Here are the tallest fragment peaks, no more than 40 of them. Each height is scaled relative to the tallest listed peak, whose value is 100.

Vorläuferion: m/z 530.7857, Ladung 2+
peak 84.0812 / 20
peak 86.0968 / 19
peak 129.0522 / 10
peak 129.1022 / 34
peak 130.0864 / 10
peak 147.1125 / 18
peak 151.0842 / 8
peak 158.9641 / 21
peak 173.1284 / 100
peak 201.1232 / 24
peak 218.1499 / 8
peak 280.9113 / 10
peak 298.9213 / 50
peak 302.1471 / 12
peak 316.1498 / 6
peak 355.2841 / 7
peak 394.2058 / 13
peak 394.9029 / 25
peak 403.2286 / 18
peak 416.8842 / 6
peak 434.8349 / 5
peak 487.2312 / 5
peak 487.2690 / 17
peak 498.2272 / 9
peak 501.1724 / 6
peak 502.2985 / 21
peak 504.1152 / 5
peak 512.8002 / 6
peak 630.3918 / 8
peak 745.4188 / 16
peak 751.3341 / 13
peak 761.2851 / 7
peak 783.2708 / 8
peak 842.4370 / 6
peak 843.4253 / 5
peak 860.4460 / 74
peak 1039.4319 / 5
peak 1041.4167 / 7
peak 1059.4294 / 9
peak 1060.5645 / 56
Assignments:
- y1, 147.1125
- y2, 218.1499
- y4, 403.2286
- y5, 502.2985
- y6, 630.3918
- y7, 745.4188
- y8, 860.4460
- y9^2+, 487.2690
- b2, 201.1232
- b3, 316.1498
- b8, 843.4253
- y1-H2O, 129.1022
- y1-NH3, 130.0864
- y8-H2O, 842.4370
- a2, 173.1284
- prec, 1060.5645
- imm. K-NH3, 84.0812
- imm. L/I, 86.0968
Match: SLDDKVGQAK, probability 0.99
Molecular formula: C44H77N13O17; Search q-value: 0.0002; Protein's organism: Nitrososphaera viennensis; Precursor neutral mass: 1059.557 Da; Stretches of unproven order: G7-Q8

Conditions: The biological source of the sample is Nitrososphaera viennensis EN76. Sample details: strain: EN76; material: membrane fraction; medium: freshwater medium with ammonium chloride and pyruvate; setting: continuous bioreactor culture; extract: n-dodecyl-beta-D-maltoside solubilised membrane proteins, gel bands. Digestion was done with trypsin. Mass spectrometer used: Q Exactive HF. The peak lists were processed by MaxQuant, which moves fragments of known charge to their 1+ m/z.